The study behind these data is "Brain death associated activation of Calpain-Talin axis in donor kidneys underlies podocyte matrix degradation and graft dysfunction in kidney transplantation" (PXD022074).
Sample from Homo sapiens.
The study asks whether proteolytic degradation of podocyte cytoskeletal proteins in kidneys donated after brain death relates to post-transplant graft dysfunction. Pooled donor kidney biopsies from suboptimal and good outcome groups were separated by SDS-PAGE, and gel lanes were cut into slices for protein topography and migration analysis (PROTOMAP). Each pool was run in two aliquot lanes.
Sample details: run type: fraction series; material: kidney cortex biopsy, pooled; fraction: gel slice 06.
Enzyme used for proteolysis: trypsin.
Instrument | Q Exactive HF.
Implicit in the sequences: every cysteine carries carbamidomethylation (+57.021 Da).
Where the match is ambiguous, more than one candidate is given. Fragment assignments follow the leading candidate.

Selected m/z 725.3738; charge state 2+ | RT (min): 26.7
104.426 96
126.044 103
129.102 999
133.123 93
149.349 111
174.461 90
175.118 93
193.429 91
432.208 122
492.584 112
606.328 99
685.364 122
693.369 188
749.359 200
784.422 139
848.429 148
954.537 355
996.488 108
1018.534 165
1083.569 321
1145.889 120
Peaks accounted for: 175.118 [y(1)], 749.359 [y(6)], 848.429 [y(7)], 1018.534 [y(9)], 432.208 [b(4)], 685.364 [y(6)-CH4SO], 954.537 [y(9)-CH4SO], 693.369 [precursor-CH4SO++]
Peptide call: SSKEGLVVQM(ox)EAR, 0.90
Molecular formula: C59H104N18O22S | Theoretical neutral mass: 1448.7293 Da | Explained intensity: 36% | Organism: Homo sapiens | Observed mass: 1448.733 Da